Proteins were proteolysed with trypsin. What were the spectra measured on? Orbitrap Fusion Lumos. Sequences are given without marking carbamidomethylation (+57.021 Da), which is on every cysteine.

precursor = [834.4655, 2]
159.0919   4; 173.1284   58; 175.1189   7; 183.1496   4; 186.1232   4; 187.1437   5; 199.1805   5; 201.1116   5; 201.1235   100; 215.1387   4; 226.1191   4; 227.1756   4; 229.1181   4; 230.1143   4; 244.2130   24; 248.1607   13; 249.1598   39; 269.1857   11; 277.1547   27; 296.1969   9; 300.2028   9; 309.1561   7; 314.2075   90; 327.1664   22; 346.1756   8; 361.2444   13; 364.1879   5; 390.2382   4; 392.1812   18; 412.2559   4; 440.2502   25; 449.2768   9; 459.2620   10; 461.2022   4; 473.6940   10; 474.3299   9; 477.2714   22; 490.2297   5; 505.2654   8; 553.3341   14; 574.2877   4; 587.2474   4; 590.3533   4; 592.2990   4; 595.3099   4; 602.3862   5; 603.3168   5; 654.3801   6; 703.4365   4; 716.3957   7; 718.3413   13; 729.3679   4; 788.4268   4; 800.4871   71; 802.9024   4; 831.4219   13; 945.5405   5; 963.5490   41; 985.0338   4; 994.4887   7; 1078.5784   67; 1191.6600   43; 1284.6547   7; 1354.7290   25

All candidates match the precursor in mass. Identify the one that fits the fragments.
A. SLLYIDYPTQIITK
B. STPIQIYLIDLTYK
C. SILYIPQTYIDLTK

SLLYIDYPTQIITK, listed as A. Matching the b and y ions to the spectrum gives 14 for A, 0 for B and 9 for C.

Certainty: near certain
Assignments:
mz,ion
201.1235,b2
314.2075,b3
800.4871,y7
1078.5784,y9
173.1284,a2
1191.6600,y10
963.5490,y8
249.1598,int. LY-CO
277.1547,int. LY
440.2502,int. PTQI
1354.7290,y11
327.1664,int. PTQ
477.2714,b4
392.1812,int. YID
553.3341,int. PTQII
248.1607,y2
361.2444,y3
459.2620,b4-H2O
296.1969,b3-H2O
449.2768,a4
474.3299,y4
505.2654,int. LYID
309.1561,int. PTQ-H2O
654.3801,int. PTQIIT
199.1805,int. LL-CO
602.3862,y5
945.5405,y8-H2O
187.1437,int. IT-CO
490.2297,int. YPTQ
703.4365,y6
390.2382,int. LLY
229.1181,int. ID
215.1387,int. IT
590.3533,b5
230.1143,int. TQ
227.1756,int. LL